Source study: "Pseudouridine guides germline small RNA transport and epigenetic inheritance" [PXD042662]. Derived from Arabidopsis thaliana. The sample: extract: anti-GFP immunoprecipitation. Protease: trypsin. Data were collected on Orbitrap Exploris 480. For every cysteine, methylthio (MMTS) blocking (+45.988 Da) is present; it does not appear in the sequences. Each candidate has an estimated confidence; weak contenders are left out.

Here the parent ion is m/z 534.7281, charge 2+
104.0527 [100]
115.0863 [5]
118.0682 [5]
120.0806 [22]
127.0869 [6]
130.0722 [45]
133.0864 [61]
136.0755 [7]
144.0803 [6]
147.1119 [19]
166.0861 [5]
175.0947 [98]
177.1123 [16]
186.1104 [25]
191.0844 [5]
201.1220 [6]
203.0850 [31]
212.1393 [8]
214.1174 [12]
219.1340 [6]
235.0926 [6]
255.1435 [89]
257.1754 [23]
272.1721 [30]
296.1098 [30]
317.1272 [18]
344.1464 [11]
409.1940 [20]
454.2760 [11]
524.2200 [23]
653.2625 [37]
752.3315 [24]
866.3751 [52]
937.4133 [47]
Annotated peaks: 147.1119: y1 +K; 296.1098: y2 +C; 409.1940: y3 +L; 524.2200: y4 +D; 653.2625: y5 +E; 752.3315: y6 +V; 866.3751: y7 +N; 937.4133: y8 +A; 203.0850: b2 +MA; 317.1272: b3 +N; 214.1174: internal-NV; 344.1464: internal-VED; 104.0527: imm M
Ranked matches:
- MANVEDLCK, 99%
Theoretical neutral mass: 1067.4450 Da | Error: -3.1 ppm | Bond coverage: 8 of 8 | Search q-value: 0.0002 | Source protein: Probable nucleolar protein 5-2 (NOP5-2, Q9MAB3) | Location: 23-31 | Neutral mass: 1067.442 Da